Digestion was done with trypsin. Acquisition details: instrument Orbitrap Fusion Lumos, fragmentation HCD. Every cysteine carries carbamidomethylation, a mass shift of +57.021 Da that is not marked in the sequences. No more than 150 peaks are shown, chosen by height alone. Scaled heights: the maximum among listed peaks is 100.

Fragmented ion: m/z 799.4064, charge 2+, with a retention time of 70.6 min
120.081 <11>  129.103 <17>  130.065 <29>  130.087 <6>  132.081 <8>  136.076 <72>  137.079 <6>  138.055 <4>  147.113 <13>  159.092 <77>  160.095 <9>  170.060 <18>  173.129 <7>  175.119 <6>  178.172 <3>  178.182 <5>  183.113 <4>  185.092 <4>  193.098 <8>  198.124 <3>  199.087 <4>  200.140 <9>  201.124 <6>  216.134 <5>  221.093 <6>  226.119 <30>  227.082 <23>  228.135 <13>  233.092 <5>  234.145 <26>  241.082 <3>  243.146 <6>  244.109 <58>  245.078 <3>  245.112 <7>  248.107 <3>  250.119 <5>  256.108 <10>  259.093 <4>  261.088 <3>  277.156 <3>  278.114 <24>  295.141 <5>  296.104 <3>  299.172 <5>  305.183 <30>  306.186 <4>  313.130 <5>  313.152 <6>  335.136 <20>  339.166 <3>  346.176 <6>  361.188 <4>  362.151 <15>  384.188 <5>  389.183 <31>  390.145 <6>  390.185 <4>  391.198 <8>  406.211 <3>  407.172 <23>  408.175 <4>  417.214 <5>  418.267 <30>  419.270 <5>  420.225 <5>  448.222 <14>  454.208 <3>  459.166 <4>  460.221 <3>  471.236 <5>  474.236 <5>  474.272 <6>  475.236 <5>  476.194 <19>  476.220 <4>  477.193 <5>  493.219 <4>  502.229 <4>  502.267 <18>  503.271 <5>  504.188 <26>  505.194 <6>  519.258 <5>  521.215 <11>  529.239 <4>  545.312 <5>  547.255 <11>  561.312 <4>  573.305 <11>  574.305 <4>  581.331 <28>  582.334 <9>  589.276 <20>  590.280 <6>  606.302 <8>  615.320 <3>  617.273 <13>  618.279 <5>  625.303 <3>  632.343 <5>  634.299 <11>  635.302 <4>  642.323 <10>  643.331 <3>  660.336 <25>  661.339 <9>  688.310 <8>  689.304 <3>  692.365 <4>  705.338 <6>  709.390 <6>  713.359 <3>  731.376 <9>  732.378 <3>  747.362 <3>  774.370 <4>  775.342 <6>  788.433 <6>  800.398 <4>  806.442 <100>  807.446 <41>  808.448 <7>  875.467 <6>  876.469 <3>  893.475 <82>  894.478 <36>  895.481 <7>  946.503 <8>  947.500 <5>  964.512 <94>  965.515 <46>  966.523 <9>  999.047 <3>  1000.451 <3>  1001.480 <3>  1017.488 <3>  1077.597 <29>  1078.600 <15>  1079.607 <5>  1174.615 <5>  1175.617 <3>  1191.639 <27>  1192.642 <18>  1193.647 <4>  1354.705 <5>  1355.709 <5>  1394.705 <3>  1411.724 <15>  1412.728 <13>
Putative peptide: WGYNLASPQYLASK
ID confidence: 99%
Monoisotopic mass: 1596.7936 Da | Precursor mass error: +2.9 ppm | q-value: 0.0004 | Precursor neutral mass: 1596.798 Da
Interpreted peaks: y1-H2O 129.103, y1-NH3 130.087, imm Y 136.076, imm Y isotope 137.079, y1 147.113, imm W 159.092, imm W isotope 160.095, int SP 185.092, int GY-CO 193.098, int PQ-CO 198.124, int NL-CO 200.140, y2-H2O 216.134, int GY 221.093, int PQ 226.119, int NL 228.135, y2 234.145, b2 244.109, b2 isotope 245.112, int YN-CO 250.119, int YL 277.156, int YN 278.114, int SPQ-H2O 295.141, int NLA 299.172, y3 305.183, y3 isotope 306.186, int SPQ 313.152, int GYN 335.136, int ASPQ 384.188, int PQY 389.183, int PQY isotope 390.185, int YNL 391.198, b3 407.172, b3 isotope 408.175, y4 418.267, y4 isotope 419.270, int GYNL 448.222, a4 493.219, int PQYL 502.267, int PQYL isotope 503.271, b4-NH3 504.188, b4-NH3 isotope 505.194, b4 521.215, int PQYLA 573.305, int PQYLA isotope 574.305, y5 581.331, y5 isotope 582.334, a5 606.302, b5-NH3 617.273, b5-NH3 isotope 618.279, b5 634.299, b5 isotope 635.302, int PQYLAS 660.336, int PQYLAS isotope 661.339, b6-NH3 688.310, y6-NH3 692.365, b6 705.338, y6 709.390, b7-NH3 775.342, y7-H2O 788.433, y7 806.442, y7 isotope 807.446, y7 2nd isotope 808.448, y8-H2O 875.467, y8-H2O isotope 876.469, y8 893.475, y8 isotope 894.478, y8 2nd isotope 895.481, y9-H2O 946.503, y9-H2O isotope 947.500, y9 964.512, y9 isotope 965.515, y9 2nd isotope 966.523, b9-NH3 1000.451, b9 1017.488, y10 1077.597, y10 isotope 1078.600, y10 2nd isotope 1079.607, y11-NH3 1174.615, y11-NH3 isotope 1175.617, y11 1191.639, y11 isotope 1192.642, y11 2nd isotope 1193.647, y12 1354.705, y12 isotope 1355.709, y13-NH3 1394.705, y13 1411.724, y13 isotope 1412.728